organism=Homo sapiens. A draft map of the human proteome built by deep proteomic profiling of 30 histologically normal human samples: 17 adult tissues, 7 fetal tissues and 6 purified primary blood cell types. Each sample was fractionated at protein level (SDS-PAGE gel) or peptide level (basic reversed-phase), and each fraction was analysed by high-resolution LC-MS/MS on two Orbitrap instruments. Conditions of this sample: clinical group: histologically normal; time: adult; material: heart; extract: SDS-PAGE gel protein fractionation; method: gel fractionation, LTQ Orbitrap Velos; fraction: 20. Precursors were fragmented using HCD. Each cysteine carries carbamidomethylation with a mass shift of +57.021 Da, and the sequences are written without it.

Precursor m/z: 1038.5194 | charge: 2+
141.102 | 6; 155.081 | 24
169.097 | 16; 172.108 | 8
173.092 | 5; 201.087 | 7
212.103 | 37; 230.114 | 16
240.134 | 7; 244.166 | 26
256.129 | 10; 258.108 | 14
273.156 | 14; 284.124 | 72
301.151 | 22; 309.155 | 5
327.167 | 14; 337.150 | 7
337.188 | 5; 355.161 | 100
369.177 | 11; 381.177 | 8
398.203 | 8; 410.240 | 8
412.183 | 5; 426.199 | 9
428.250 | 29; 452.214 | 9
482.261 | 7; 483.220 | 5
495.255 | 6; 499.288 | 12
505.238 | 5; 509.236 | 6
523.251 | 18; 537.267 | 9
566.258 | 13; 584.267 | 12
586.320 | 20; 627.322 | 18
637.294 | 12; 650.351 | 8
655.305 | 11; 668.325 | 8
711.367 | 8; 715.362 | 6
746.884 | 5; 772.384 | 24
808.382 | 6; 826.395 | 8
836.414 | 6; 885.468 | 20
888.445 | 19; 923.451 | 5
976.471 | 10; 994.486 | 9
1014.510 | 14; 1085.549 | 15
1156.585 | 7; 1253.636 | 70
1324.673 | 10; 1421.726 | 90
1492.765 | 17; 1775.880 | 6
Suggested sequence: ATGAPGEAPAPAAELGESAPSPK (confident)
Elemental formula: C89H142N24O33; Calculated mass: 2075.0171 Da; Mass error: +3.4 ppm; Backbone bonds with an ion: 18 of 22; Source protein: Myosin-binding protein C, cardiac-type (MYBPC3, Q14896); Location: 113-135; Species: Homo sapiens; Measured neutral mass: 2075.024 Da
Peaks accounted for:
- 244.166: y2
- 428.250: y4
- 499.288: y5
- 586.320: y6
- 715.362: y7
- 772.384: y8
- 885.468: y9
- 1014.510: y10
- 1085.549: y11
- 1156.585: y12
- 1253.636: y13
- 627.322: y13++
- 1324.673: y14
- 1421.726: y15
- 711.367: y15++
- 1492.765: y16
- 746.884: y16++
- 1775.880: y19
- 888.445: y19++
- 173.092: b2
- 230.114: b3
- 301.151: b4
- 398.203: b5
- 584.267: b7
- 655.305: b8
- 410.240: y4-H2O
- 482.261: y5-NH3
- 994.486: y22-NH3++
- 155.081: b2-H2O
- 212.103: b3-H2O
- 566.258: b7-H2O
- 637.294: b8-H2O
- 273.156: a4
- 141.102: internal AP-CO
- 169.097: internal AP
- 201.087: internal EA
- 240.134: internal APA
- 256.129: internal SAP
- 258.108: internal GEA
- 284.124: internal PGE
- 327.167: internal TGAP
- 337.188: internal APAP
- 355.161: internal APGE
- 369.177: internal EAPA
- 452.214: internal PGEAP
- 523.251: internal PGEAPA
- 537.267: internal PAPAAE